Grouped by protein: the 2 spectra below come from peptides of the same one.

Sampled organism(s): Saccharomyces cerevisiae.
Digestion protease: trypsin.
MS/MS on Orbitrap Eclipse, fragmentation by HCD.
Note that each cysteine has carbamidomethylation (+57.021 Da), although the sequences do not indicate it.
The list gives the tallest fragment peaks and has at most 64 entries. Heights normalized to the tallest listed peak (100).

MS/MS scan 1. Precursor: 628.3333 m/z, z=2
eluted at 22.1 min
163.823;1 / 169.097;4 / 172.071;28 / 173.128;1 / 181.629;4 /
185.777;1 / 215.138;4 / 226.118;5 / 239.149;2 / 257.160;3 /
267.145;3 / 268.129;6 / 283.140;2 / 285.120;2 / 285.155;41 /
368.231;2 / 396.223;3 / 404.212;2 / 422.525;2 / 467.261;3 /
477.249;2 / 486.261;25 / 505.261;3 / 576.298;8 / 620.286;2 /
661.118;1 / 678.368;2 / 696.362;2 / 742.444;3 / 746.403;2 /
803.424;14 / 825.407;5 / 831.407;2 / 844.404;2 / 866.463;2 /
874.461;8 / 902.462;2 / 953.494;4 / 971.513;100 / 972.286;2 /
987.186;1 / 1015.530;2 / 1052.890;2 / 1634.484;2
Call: NGIPAGGIATGAEK 99%
Assignments:
ion	m/z
y4+	404.212
y5+ +T	505.261
y6+ +A	576.298
y8+ +GI	746.403
y9+ +G	803.424
y10+ +A	874.461
y11+ +P	971.513
y11++	486.261
b2+ +NG	172.071
b3+ +I	285.155
b3-H2O+	267.145
b3-NH3+	268.129
a3+	257.160
internal PA	169.097
internal PAG	226.118
internal PAGG	283.140
internal PAGGI	396.223
internal PAGGIA	467.261

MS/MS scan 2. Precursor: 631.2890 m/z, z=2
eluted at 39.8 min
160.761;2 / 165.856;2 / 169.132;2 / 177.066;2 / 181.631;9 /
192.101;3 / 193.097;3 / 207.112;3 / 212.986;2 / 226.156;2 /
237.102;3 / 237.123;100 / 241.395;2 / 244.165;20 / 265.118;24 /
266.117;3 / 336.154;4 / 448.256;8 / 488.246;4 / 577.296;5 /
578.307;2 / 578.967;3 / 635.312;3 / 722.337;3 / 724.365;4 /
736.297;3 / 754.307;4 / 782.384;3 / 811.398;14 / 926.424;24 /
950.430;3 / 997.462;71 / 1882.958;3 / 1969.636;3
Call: TYADSFEGFPK 99%
Assignments:
ion	m/z
y2+ +PK	244.165
y4+ +GF	448.256
y5+ +E	577.296
y6+ +F	724.365
y7+ +S	811.398
y8+ +D	926.424
y9+ +A	997.462
b2+ +TY	265.118
b3+ +A	336.154
y2-H2O+	226.156
a2+	237.123

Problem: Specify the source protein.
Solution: Aminopeptidase Y (APE3, P37302).

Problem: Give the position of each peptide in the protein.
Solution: NGIPAGGIATGAEK (445-458), TYADSFEGFPK (499-509).

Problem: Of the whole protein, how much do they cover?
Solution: 25 out of 537 residues (5%).